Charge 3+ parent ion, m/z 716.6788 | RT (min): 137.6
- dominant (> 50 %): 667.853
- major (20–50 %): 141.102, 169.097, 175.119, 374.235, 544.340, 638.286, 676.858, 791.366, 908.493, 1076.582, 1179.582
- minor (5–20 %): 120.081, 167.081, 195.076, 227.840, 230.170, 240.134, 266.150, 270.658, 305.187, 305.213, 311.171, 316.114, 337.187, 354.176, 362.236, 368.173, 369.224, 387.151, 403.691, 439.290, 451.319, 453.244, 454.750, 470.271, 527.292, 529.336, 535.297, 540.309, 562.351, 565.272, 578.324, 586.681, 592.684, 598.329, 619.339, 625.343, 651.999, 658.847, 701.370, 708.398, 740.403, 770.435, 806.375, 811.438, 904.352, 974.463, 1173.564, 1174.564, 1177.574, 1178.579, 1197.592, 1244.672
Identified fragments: 175.119 y1 +R; 470.271 y4 +PPT; 527.292 y5 +G; 598.329 y6 +A; 740.403 y8 +AA; 811.438 y9 +A; 908.493 y10 +P; 454.750 y10^2+; 1076.582 y12 +PA; 1244.672 y14 +PA; 904.352 b5; 453.244 y4-NH3; 638.286 b3-H3PO4; 806.375 b5-H3PO4; 974.463 b7-H3PO4; 240.134 int APA; 266.150 int PAP; 311.171 int APAA; 337.187 int PAPA; 305.213 intact tag
Interpretation: [+304.2071]-S[+79.9663]PS[+79.9663]PAPAPAPAAAAGPPTR
P(correct): 99%
PTMs: a TMTpro tag on the N-terminus, phosphorylation on S1 and phosphorylation on S3 | Formula: C82[13C]7H145N23[15N]2O32P2 | Error: +0.3 ppm | Explained intensity: 32% | Source protein: Splicing factor, arginine/serine-rich 19 (SCAF1, Q9H7N4) | Neutral mass: 2147.015 Da | Order taken from the database: S1-A5, P6-A7, P8-A9, P16-T18

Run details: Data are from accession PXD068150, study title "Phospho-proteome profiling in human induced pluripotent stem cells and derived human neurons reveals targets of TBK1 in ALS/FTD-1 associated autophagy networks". Organism: Homo sapiens. Sample conditions: method: TMTpro 18-plex, Orbitrap HCD MS2. Enzymatic digestion was performed using trypsin. Dissociation method: HCD.